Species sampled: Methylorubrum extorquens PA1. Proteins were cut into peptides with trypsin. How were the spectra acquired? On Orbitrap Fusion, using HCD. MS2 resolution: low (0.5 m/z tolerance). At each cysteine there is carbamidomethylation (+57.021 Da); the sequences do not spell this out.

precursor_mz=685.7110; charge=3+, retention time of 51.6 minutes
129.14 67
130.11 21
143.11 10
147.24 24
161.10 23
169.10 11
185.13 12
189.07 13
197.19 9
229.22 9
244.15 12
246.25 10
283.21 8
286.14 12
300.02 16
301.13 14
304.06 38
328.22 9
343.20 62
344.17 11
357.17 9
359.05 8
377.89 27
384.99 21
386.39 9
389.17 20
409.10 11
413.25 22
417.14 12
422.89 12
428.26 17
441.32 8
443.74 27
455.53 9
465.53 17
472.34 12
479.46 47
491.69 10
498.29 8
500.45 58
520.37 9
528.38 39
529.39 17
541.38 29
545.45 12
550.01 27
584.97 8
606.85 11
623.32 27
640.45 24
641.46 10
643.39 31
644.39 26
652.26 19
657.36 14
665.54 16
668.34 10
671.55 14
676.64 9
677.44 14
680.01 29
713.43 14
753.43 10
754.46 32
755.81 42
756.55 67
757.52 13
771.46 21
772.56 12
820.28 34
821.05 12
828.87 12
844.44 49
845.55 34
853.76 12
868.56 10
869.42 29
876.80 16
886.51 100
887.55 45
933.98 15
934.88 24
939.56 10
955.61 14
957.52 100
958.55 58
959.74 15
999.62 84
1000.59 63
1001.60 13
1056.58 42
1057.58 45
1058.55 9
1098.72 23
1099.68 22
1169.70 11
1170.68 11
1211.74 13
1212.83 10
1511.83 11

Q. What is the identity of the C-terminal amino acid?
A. That is lysine (K).

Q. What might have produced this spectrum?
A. TSDLKPAMLVLDQDGKPVK
ID confidence: 99%
Next best: none close

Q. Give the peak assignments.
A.
  129.14 y1-H2O
  147.24 y1
  161.10 a2
  189.07 b2
  246.25 y2
  286.14 b3-H2O
  304.06 b3
  343.20 y3
  357.17 b7^2+
  386.39 y7^2+
  389.17 a4
  417.14 b4
  422.89 b8^2+
  443.74 y8^2+
  479.46 b9^2+
  500.45 y9^2+
  528.38 y5
  529.39 y5 iso1
  545.45 b5
  550.01 y10^2+
  606.85 y11^2+
  643.39 y6
  680.01 precursor-H2O^3+
  713.43 b7
  753.43 y7-H2O
  754.46 y7-NH3
  755.81 y14^2+
  771.46 y7
  772.56 y7 iso1
  820.28 y15^2+
  844.44 b8
  845.55 b8 iso1
  869.42 y8-NH3
  876.80 y16^2+
  886.51 y8
  887.55 y8 iso1
  933.98 y17^2+
  939.56 b9-H2O
  957.52 b9
  958.55 b9 iso1
  999.62 y9
  1000.59 y9 iso1
  1056.58 b10
  1098.72 y10
  1169.70 b11
  1211.74 y11
  1212.83 y11 iso1

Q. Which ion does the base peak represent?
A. m/z 886.51 is labelled y8, which refers to the last 8 residues (DQDGKPVK), charge 1+.

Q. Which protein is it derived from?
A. DNA-directed RNA polymerase subunit beta' (rpoC, A9W8N9), residues 1074 to 1092.